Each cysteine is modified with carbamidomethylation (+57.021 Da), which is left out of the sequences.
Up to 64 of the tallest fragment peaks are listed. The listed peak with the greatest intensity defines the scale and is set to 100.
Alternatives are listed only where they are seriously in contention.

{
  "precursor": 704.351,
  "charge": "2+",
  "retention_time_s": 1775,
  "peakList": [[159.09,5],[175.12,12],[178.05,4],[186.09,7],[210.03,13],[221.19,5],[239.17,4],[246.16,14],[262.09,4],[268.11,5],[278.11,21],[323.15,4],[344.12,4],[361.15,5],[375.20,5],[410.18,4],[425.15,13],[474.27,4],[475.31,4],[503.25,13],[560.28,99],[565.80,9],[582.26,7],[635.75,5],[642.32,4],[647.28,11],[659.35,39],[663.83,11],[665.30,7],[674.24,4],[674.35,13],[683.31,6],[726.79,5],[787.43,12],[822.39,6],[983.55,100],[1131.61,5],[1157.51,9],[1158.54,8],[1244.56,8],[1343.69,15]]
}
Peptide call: YNM(+15.99)PVIAEAVER
Confidence: 99%
Modifications: oxidation on M3 | Elemental formula: C61H98N16O20S | Theoretical neutral mass: 1406.6864 Da | Share of listed intensity explained: 35% | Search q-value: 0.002 | Order not fixed by the main ion series: Y1-N2, P4-V5, A7-E8, A9-E11
Annotated peaks: 175.12 [y_1] | 278.11 [b_2] | 361.15 [b_3-CH4SO] | 425.15 [b_3] | 474.27 [y_4] | 565.80 [y_10++] | 674.35 [y_6] | 787.43 [y_7] | 983.55 [y_9]

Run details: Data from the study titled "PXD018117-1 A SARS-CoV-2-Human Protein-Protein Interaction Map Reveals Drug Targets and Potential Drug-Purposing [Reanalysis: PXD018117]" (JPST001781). The enzyme used for digestion was trypsin. The measurements were made on Q Exactive Plus.